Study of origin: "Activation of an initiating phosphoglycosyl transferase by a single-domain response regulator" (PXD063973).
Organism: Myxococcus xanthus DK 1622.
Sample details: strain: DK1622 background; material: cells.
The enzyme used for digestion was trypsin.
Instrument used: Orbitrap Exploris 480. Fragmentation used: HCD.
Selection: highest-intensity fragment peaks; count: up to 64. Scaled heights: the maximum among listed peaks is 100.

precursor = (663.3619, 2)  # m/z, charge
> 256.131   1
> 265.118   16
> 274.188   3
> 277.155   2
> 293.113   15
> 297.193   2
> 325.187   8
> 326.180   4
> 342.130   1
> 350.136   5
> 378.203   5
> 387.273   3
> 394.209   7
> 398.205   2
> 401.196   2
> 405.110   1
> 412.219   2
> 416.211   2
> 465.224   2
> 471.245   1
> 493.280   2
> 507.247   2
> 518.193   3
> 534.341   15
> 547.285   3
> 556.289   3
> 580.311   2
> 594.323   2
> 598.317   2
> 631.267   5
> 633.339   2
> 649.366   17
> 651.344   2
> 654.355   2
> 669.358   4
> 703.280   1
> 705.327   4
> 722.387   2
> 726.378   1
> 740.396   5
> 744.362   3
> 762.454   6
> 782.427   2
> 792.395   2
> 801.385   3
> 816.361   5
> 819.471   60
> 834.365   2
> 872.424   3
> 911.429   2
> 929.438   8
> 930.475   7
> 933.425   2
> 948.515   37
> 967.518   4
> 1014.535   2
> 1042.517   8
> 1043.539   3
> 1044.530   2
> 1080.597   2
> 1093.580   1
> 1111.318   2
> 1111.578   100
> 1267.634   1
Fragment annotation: y9 at 1111.578 | y7 at 819.471 | y8 at 948.515 | y5 at 649.366 | int. YE-CO at 265.118 | int. YE at 293.113 | y4 at 534.341 | y5 2+ at 325.187 | y6 at 762.454 | int. YEG at 350.136 | b3 at 378.203 | y3 at 387.273 | y2 at 274.188 | y9 2+ at 556.289 | y9-H2O 2+ at 547.285 | b4 at 507.247 | int. IY at 277.155 | prec-H2O 2+ at 654.355 | y9-H2O at 1093.580
Peptide: TIYEGLDFLVR - 99%
Calculated monoisotopic mass: 1324.7027 Da
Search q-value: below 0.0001
Protein: Probable ATP-binding protein YbiT (MXAN_0622, Q1DEN3)
Protein's organism: Myxococcus xanthus
Residues whose order the peaks leave open: T1-I2, V10-R11
Probably co-isolated: IIDEC(cam)IGAGLPQVSVSAAMG [z=3] - b4 at 471.245 | b6 at 744.362 | b7 at 801.385 | b8 at 872.424 | b9 at 929.438 | b12 at 1267.634